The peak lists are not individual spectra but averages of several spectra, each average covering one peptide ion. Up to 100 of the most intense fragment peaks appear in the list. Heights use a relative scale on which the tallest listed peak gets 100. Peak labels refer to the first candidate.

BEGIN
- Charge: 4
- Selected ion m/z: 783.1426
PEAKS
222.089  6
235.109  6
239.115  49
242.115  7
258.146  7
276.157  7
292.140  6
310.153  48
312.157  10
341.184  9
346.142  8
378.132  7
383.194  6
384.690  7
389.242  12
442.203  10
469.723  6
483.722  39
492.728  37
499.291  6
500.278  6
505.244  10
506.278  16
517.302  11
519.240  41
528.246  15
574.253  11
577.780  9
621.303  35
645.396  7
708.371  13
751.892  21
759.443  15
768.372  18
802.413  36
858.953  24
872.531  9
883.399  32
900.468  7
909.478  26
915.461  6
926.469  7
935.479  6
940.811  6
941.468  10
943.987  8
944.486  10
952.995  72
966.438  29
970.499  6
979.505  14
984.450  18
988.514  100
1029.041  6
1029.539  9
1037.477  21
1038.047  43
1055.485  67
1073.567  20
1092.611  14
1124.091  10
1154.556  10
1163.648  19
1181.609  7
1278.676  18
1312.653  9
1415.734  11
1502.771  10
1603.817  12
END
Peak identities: 239.12: b2 | 258.15: y2-H2O | 276.16: y2 | 292.14: b3-H2O | 310.15: b3 | 312.16: internal-PVD | 378.13: internal-DFD | 383.19: internal-APVD | 384.69: b7++ | 389.24: y3 | 442.20: b8++ | 483.72: b9-H2O++ | 492.73: b9++ | 499.29: y4-H2O | 500.28: y4-NH3 | 506.28: b5 | 517.30: y4 | 519.24: b10-H2O++ | 528.25: b10++ | 574.25: internal-PVDFD | 577.78: b11++ | 621.30: b6 | 645.40: y5 | 708.37: y12++ | 751.89: y13++ | 759.44: y6 | 768.37: b7 | 802.41: y14++ | 858.95: y15++ | 872.53: y7 | 883.40: b8 | 900.47: y16-H2O++ | 909.48: y16++ | 940.81: y26+++ | 943.99: y17-H2O++ | 944.49: y17-NH3++ | 953.00: y17++ | 966.44: b9-H2O | 979.51: y18-H2O++ | 984.45: b9 | 988.51: y18++ | 1029.04: y19-H2O++ | 1029.54: y19-NH3++ | 1037.48: b10-H2O | 1038.05: y19++ | 1055.49: b10 | 1073.57: y20++ | 1092.61: y9 | 1124.09: y21++ | 1154.56: b11 | 1163.65: y10 | 1181.61: y22++ | 1278.68: y11 | 1415.73: y12 | 1502.77: y13 | 1603.82: y14
Candidates: {"THAPVDFDTAVASTITSHDAGYINKQLEK": "confident, 99%"}
Modified residues: none
Chemical formula: C137H213N37O47
Theoretical neutral mass: 3128.5415 Da
Bond coverage: 24 of 28
Residues whose order the peaks leave open: T1-H2, P4-V5, G21-Y22, E28-K29

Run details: organism=Escherichia coli. For these spectra the fragmentation method was HCD.